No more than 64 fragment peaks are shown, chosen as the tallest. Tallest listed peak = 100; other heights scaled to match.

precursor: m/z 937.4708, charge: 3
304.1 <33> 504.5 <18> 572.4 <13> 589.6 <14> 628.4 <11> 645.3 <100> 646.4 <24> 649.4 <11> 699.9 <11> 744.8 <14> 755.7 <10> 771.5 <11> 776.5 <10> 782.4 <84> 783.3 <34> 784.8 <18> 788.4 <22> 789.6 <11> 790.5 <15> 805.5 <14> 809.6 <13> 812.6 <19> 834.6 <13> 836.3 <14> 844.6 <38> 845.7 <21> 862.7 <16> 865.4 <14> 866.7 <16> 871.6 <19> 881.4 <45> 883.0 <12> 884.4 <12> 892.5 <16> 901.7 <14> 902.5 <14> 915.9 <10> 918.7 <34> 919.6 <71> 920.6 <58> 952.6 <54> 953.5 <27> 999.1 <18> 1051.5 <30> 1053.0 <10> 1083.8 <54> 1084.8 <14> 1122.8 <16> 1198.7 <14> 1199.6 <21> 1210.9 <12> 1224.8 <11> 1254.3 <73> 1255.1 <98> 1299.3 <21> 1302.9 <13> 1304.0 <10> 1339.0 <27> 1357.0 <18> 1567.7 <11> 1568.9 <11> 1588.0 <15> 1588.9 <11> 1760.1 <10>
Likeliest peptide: TLTVATTRPETMLGDTAVAVHPEDER
Match confidence: probable
Modified residues: none; Error: -0.4 ppm; Backbone bonds with an ion: 11 of 25; Organism: Myxococcus xanthus; Observed mass: 2809.391 Da; Residues the ladder does not order: T1-V4, A5-R8, P9-M12, L13-D15, P22-D24, E25-R26
Ions assigned: 645.3 y5, 782.4 y6, 1254.3 b24++, 1083.8 b21++, 952.6 y8, 881.4 y7, 844.6 b8, 783.3 y6 isotope, 304.1 y2, 1051.5 y9, 953.5 y8 isotope, 646.4 y5 isotope, 845.7 b8 isotope, 1122.8 y10, 1588.0 b15, 1198.7 y22++, 1302.9 b12, 1588.9 b15 isotope, 1304.0 b12 isotope, 1760.1 b17

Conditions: The biological source of the sample is Myxococcus xanthus DK 1622. Experimental condition: strain: DK1622; material: colony cells from interaction zone; medium: CTT agar (1.5%); pairing: wild type with wild type (non-boundary); genotype: wild type. Digest: trypsin. Data were collected with CID fragmentation on LTQ Orbitrap Velos. MS2 resolution: low (0.5 m/z tolerance).